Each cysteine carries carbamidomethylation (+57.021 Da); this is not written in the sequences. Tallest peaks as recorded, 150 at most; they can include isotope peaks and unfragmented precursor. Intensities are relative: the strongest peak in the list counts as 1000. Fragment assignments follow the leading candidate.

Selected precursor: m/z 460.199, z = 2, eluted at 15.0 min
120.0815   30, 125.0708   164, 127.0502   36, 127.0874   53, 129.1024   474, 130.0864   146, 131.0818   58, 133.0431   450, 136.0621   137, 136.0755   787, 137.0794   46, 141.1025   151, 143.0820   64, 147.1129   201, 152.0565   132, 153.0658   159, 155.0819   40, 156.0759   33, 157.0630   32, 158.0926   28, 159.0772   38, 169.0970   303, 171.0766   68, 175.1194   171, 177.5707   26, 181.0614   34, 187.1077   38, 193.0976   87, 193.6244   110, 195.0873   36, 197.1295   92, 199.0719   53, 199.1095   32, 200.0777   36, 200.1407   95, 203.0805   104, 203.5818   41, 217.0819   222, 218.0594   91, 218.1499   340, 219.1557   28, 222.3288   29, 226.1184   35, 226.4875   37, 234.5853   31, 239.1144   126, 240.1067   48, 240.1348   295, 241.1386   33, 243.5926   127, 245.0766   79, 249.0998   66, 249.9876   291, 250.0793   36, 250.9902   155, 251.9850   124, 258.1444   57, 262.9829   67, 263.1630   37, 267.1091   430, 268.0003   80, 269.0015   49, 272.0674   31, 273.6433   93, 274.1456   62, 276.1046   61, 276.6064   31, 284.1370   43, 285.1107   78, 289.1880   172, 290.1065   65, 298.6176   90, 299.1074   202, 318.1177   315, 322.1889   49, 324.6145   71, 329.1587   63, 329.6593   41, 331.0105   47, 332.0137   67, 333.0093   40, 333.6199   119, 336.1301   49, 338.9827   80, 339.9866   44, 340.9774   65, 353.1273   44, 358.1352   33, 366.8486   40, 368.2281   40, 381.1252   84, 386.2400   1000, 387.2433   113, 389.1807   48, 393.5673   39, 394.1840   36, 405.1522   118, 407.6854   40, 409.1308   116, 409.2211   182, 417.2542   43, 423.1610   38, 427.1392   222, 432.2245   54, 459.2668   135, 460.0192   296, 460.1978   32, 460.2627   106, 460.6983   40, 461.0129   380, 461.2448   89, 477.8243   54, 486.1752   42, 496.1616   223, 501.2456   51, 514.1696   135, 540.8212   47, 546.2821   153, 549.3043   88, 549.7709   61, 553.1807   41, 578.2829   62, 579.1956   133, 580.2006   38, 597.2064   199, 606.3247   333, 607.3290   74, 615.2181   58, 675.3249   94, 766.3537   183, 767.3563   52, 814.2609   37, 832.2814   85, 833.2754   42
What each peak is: 217.0819 -> a2, 409.2211 -> y3, 175.1194 -> y1, 546.2821 -> y4, 675.3249 -> y5, 273.6433 -> y4(2+), 245.0766 -> b2, 329.1587 -> y5-18(2+), 274.1456 -> y4(2+) 13C, 322.1889 -> y2, 329.6593 -> y5-18(2+) 13C, 460.1978 -> p(2+), 120.0815 -> immonium F, 158.0926 -> y1-17
Candidates: {"DEEHSFR": "probable"}
Molecular formula: C38H54N12O15
Calculated mass: 918.3832 Da
Matched intensity: 9%
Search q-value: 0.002

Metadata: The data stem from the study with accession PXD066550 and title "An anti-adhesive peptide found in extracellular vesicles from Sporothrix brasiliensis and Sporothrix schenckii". organism=Sporothrix sp. The proteins were cleaved with trypsin. The spectra come from Orbitrap Exploris 480, and fragmentation was by HCD.